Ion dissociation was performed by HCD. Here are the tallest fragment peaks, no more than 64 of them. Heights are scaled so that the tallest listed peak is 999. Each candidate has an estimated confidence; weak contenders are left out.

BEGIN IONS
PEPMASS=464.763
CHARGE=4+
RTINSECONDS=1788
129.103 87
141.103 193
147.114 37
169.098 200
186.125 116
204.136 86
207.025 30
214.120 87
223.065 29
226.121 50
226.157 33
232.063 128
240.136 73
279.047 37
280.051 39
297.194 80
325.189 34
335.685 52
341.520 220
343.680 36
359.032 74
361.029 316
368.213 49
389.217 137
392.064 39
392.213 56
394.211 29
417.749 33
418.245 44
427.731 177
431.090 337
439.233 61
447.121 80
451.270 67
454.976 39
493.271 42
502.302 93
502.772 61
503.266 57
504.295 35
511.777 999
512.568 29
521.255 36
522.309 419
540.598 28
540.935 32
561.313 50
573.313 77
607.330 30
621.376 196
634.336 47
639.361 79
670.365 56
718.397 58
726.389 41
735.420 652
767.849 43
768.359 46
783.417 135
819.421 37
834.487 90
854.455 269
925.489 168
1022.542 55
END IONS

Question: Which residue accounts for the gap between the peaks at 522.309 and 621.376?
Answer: The interval measures 99.067 and matches valine (V), residue mass 99.068.

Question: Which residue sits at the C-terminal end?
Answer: Lysine (K).

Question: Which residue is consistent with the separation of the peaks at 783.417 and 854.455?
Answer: The spacing comes out at 71.038. That corresponds to alanine (A), residue mass 71.037.

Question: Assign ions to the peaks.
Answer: 147.114 y1, 204.136 y2, 389.217 y4, 502.302 y5, 639.361 y6, 726.389 y7, 783.417 y8, 392.213 y8 2+, 854.455 y9, 427.731 y9 2+, 925.489 y10, 1022.542 y11, 511.777 y11 2+, 341.520 y11 3+, 561.313 y12 2+, 226.157 b2, 297.194 b3, 451.270 b5, 522.309 b6, 621.376 b7, 735.420 b8, 368.213 b8 2+, 834.487 b9, 417.749 b9 2+, 129.103 y1-H2O, 186.125 y2-H2O, 502.772 y11-H2O 2+, 503.266 y11-NH3 2+, 504.295 b6-H2O, 718.397 b8-NH3, 141.103 int. PA-CO, 169.098 int. PA, 214.120 int. VN, 226.121 int. APG, 240.136 int. PAA, 325.189 int. PGAV, 394.211 int. PAPGA, 439.233 int. PGAVN

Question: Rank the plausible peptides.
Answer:
1. KPAPGAVNVPAAGSHLGQGK (near certain)

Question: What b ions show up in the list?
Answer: b2, b3, b5, b6, b7, b8 and b9.